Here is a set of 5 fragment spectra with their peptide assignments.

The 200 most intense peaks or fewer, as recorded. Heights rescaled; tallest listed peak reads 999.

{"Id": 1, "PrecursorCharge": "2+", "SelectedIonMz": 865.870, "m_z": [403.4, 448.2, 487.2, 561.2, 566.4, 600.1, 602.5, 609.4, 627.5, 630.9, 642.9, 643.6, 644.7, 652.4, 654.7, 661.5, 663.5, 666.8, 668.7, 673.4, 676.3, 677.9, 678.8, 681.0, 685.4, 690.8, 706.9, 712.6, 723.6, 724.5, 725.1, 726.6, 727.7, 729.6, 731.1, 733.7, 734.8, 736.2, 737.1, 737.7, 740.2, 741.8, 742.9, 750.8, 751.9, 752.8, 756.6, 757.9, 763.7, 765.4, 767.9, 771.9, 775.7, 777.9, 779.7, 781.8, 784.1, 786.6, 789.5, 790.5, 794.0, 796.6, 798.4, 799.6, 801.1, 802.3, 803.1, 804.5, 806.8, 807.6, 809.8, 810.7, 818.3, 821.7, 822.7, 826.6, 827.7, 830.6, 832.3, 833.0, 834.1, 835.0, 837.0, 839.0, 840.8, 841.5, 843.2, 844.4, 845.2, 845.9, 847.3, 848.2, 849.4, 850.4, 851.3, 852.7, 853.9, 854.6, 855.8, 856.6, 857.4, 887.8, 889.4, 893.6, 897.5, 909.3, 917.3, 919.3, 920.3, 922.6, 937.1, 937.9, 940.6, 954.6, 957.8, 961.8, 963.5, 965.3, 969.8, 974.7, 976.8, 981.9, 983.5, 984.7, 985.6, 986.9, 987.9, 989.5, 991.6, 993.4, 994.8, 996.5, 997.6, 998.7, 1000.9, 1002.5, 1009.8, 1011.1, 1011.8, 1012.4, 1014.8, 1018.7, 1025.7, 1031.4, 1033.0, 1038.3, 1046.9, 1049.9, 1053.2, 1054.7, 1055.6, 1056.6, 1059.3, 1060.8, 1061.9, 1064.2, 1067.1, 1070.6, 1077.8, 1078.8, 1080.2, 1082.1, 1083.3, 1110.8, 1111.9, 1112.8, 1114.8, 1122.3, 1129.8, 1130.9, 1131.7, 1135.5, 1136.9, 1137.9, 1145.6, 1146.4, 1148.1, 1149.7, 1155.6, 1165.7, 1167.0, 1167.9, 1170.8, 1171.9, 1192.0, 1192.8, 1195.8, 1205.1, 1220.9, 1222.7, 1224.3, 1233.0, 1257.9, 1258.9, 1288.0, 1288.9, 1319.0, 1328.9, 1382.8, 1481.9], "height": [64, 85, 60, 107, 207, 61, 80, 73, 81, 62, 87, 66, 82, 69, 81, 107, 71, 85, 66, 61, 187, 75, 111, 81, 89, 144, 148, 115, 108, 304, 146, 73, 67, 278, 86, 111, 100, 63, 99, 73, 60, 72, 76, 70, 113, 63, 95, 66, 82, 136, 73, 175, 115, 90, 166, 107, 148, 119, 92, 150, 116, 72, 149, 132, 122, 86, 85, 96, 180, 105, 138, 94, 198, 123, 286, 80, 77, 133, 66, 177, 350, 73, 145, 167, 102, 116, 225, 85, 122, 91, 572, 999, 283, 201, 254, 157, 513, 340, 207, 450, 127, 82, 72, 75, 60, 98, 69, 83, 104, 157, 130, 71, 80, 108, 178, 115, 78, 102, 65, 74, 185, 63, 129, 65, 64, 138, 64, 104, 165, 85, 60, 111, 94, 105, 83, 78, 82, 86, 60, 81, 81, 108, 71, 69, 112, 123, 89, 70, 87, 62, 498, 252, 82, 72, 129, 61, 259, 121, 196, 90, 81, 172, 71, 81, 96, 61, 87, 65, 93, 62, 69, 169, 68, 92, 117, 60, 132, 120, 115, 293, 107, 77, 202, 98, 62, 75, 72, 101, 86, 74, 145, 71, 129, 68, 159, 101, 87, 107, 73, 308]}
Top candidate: [Acetyl]-M[Oxidation]EELDPTQYYNNR
Probability correct: 0.90
Peak identities: 403.4 (y3) | 448.2 (b3) | 566.4 (y4) | 676.3 (b5) | 729.6 (y5) | 940.6 (y7-H2O) | 1002.5 (b8) | 1055.6 (y8) | 1056.6 (y8 iso1) | 1165.7 (b9) | 1170.8 (y9) | 1171.9 (y9 iso1)

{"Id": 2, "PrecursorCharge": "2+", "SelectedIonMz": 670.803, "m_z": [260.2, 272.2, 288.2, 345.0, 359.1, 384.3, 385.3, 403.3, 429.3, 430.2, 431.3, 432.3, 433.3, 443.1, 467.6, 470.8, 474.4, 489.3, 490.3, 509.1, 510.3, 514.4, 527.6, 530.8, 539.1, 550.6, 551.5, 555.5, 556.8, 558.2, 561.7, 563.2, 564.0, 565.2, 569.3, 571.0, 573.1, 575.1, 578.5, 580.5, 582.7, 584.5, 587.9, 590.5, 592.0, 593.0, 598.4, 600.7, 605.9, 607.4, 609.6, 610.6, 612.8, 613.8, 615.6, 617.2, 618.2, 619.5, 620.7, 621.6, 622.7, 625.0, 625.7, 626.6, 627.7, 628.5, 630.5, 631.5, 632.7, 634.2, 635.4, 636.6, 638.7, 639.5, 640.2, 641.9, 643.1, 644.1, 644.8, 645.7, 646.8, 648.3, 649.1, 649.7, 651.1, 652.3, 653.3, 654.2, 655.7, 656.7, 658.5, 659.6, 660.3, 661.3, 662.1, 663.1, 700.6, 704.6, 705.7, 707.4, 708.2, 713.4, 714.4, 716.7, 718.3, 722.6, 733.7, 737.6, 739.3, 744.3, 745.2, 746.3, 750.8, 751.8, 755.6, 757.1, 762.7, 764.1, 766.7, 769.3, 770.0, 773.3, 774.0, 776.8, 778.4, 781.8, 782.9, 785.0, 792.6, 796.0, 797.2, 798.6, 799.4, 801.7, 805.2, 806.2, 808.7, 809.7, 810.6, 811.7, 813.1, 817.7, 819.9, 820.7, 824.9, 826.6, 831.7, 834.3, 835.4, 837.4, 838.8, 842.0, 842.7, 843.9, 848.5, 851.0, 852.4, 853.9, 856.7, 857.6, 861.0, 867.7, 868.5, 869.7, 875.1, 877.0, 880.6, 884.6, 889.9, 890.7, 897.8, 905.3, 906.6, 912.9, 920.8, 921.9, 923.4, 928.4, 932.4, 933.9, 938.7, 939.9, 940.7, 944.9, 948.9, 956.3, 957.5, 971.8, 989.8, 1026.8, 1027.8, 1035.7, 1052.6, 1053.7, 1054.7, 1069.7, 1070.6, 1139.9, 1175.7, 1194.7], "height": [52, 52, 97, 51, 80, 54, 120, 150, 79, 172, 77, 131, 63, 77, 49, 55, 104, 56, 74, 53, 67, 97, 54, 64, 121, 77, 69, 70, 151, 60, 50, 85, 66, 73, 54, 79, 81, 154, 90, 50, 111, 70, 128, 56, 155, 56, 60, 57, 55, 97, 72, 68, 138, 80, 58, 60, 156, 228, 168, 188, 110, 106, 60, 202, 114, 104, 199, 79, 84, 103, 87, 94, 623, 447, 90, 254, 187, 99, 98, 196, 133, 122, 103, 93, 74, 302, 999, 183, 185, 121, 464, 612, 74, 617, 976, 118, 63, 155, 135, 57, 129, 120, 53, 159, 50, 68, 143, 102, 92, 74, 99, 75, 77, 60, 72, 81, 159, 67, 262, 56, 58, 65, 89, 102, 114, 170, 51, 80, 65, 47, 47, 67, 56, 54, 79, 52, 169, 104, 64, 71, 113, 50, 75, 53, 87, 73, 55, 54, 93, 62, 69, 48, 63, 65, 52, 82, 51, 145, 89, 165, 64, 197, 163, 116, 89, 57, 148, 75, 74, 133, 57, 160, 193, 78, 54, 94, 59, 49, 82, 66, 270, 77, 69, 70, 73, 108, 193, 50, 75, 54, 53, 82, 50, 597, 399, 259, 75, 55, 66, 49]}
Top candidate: TWDATM[Oxidation]SM[Oxidation]LPR
Probability correct: 0.99
Peak identities: 403.3 (b3) | 474.4 (b4) | 619.5 (y5) | 662.1 (prec-H2O^2+) | 722.6 (b6) | 766.7 (y6) | 867.7 (y7) | 938.7 (y8) | 939.9 (y8 iso1) | 1035.7 (y9-H2O) | 1053.7 (y9) | 1054.7 (y9 iso1) | 1069.7 (b9) | 1070.6 (b9 iso1)

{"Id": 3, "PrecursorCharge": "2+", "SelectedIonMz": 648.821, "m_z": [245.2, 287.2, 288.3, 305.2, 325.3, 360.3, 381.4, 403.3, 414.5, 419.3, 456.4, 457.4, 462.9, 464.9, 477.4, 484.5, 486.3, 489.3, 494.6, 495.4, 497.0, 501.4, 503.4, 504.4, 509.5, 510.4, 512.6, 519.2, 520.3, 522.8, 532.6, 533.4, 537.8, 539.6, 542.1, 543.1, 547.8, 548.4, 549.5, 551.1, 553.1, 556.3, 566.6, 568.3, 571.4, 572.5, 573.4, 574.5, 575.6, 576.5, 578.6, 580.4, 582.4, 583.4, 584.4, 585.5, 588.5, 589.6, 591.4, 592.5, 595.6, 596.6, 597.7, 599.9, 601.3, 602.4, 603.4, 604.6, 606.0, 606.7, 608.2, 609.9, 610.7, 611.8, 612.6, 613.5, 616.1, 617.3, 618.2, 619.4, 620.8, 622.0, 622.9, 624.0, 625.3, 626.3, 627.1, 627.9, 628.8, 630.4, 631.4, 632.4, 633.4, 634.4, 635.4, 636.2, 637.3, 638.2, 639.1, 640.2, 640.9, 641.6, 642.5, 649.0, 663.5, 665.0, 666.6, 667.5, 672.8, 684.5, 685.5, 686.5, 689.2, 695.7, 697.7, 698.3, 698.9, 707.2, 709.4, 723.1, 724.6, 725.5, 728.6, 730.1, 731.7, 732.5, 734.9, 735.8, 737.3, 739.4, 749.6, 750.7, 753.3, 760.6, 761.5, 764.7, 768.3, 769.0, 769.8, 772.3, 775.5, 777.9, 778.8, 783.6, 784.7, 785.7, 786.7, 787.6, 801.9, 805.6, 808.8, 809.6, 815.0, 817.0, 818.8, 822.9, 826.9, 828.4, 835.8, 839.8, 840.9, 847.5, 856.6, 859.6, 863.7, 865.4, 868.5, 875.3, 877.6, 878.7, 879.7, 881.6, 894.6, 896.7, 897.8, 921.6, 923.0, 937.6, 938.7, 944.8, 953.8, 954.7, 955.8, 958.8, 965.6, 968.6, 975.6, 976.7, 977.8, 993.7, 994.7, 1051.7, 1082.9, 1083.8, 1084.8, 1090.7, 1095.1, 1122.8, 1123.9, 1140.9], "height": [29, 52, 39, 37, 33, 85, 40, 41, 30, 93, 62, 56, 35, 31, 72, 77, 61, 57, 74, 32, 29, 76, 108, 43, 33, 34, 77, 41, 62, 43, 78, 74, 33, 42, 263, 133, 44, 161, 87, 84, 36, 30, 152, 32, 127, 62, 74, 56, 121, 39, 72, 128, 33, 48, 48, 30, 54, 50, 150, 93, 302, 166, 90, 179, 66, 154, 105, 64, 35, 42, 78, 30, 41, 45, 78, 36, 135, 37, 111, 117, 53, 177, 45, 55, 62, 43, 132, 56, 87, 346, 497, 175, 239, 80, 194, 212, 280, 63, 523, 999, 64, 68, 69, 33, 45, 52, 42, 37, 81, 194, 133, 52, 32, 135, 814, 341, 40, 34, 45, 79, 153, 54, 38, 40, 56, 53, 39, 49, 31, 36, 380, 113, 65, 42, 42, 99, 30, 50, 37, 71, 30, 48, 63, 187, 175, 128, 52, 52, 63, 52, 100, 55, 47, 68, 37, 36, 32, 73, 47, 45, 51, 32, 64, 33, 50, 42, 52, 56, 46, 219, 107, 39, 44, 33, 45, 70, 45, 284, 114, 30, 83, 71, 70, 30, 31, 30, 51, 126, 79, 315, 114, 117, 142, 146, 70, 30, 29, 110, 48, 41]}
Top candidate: FRDEFLENAR
Probability correct: 0.99
Peak identities: 360.3 (y3) | 419.3 (b3) | 489.3 (y4) | 548.4 (b4) | 575.6 (y9^2+) | 602.4 (y5) | 640.2 (prec-H2O^2+) | 749.6 (y6) | 750.7 (y6 iso1) | 878.7 (y7) | 879.7 (y7 iso1) | 937.6 (b7) | 938.7 (b7 iso1) | 975.6 (y8-H2O) | 993.7 (y8) | 994.7 (y8 iso1) | 1051.7 (b8) | 1122.8 (b9) | 1123.9 (b9 iso1)

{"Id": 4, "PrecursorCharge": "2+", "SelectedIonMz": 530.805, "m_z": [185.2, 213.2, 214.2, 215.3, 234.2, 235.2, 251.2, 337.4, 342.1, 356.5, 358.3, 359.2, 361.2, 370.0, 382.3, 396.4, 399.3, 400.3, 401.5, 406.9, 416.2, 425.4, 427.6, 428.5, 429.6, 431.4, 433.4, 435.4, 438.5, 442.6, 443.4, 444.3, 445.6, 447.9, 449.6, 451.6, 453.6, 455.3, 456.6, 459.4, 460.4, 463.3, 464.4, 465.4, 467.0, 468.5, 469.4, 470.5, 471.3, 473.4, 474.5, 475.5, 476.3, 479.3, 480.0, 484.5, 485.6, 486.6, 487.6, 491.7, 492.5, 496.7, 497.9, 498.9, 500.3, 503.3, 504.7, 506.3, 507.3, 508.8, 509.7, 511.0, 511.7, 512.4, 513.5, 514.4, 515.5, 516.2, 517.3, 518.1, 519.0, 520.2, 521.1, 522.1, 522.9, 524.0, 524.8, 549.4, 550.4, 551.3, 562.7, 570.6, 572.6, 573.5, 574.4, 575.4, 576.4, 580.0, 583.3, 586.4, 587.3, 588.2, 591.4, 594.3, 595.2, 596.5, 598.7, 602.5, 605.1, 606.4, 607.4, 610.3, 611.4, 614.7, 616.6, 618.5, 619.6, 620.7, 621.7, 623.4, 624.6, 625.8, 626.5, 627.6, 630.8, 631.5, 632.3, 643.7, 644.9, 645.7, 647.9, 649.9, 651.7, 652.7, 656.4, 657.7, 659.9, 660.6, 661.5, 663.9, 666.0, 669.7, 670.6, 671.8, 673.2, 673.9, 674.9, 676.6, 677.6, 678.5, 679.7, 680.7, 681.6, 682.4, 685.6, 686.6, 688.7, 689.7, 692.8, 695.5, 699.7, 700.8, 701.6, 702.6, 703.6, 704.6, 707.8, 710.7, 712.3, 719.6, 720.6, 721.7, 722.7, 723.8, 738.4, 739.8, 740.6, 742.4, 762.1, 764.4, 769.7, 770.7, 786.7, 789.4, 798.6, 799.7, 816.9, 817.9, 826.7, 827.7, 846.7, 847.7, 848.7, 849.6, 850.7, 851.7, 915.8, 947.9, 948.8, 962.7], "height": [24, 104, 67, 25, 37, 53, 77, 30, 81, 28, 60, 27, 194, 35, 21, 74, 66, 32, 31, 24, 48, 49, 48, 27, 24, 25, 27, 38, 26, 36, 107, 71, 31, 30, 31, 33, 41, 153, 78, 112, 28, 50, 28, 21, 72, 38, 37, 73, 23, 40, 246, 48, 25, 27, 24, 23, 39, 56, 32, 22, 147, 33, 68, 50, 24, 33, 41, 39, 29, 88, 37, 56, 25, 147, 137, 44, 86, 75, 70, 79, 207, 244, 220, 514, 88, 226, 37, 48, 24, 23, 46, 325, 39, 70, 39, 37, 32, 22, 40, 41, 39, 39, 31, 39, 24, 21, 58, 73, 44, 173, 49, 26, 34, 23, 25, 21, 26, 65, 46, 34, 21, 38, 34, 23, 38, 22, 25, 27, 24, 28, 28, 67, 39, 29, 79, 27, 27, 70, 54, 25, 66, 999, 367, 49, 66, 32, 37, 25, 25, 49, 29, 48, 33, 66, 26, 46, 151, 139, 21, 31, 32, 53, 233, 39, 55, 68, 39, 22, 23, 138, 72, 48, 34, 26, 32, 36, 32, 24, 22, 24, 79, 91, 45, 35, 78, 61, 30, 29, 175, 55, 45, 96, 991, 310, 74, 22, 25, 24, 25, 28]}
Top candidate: IVELFTNPK
Probability correct: 0.99
Peak identities: 213.2 (b2) | 342.1 (b3) | 358.3 (y3) | 455.3 (b4) | 459.4 (y4) | 460.4 (y4 iso1) | 474.5 (y8^2+) | 522.1 (prec-H2O^2+) | 602.5 (b5) | 606.4 (y5) | 607.4 (y5 iso1) | 701.6 (y6-H2O) | 702.6 (y6-H2O iso1) | 719.6 (y6) | 720.6 (y6 iso1) | 848.7 (y7) | 849.6 (y7 iso1)

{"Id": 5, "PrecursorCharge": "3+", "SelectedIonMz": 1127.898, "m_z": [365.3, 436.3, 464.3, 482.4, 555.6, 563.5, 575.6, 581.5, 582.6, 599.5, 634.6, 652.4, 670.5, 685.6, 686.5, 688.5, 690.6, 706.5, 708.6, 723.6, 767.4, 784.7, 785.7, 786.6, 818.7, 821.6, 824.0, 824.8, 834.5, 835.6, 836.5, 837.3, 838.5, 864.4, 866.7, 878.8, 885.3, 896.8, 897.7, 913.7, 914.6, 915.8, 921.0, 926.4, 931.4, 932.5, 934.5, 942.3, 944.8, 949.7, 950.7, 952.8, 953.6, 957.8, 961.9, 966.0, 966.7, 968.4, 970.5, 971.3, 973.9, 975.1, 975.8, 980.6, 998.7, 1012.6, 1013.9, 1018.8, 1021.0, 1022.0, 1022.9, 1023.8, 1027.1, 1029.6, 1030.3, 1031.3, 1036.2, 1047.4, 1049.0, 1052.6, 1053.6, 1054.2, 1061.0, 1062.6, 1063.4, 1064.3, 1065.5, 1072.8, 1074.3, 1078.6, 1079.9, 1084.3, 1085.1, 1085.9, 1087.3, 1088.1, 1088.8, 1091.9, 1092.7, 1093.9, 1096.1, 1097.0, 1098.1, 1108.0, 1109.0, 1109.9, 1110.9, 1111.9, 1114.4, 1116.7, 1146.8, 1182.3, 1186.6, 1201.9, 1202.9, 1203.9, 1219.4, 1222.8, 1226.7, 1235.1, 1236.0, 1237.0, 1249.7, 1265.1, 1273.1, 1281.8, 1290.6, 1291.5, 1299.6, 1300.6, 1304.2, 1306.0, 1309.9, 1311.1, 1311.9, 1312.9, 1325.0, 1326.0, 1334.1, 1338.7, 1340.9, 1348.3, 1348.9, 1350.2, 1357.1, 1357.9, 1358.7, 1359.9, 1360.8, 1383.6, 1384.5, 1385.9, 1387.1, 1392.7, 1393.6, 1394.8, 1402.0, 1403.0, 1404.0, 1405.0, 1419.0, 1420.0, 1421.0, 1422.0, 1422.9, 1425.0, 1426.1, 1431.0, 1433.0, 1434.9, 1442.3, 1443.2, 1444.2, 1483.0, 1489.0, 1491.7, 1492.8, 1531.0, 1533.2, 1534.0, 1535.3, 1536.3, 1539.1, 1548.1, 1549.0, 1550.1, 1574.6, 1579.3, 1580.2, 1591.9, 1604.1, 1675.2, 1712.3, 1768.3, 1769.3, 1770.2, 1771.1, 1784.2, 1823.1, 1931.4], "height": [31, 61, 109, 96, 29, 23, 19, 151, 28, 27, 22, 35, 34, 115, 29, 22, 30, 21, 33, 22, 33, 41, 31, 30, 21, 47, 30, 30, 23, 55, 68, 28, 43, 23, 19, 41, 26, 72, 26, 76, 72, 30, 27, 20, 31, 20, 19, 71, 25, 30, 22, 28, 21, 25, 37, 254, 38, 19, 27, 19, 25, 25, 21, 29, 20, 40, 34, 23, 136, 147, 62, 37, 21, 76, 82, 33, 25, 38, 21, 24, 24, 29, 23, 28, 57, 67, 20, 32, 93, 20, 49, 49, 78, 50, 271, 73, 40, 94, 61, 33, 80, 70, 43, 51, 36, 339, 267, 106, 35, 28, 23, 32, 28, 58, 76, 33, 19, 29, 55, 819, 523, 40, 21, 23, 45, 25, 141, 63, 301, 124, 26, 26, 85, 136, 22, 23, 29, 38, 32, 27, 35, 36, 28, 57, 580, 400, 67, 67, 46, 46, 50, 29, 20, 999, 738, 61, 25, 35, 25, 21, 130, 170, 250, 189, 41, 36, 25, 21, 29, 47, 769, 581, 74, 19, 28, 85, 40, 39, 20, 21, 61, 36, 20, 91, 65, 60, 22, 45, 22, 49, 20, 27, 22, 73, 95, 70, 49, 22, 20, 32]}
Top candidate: EPSSVVADEPVVDQPASHLDAEPVEVPEQLAK
Probability correct: 0.99
Peak identities: 482.4 (b5-H2O) | 581.5 (b6-H2O) | 582.6 (b6-H2O iso1) | 599.5 (b6) | 670.5 (b7) | 685.6 (y6) | 686.5 (y6 iso1) | 784.7 (y7) | 913.7 (y8) | 966.0 (y18^2+) | 1087.3 (y20^2+) | 1091.9 (y10-H2O) | 1109.9 (y10) | 1235.1 (y23^2+) | 1290.6 (y24-H2O^2+) | 1299.6 (y24^2+) | 1309.9 (y12) | 1325.0 (b13) | 1357.1 (y25^2+) | 1425.0 (y13) | 1426.1 (y13 iso1) | 1491.7 (y28^2+) | 1675.2 (y15)

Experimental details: Sample origin: Selaginella moellendorffii. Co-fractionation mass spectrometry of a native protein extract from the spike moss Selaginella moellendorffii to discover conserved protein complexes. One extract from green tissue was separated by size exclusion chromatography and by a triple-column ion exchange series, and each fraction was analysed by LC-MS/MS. Protease for the digest: trypsin. MS/MS acquired on Orbitrap Fusion Lumos. The fragment scans are low resolution (about ±0.5 m/z).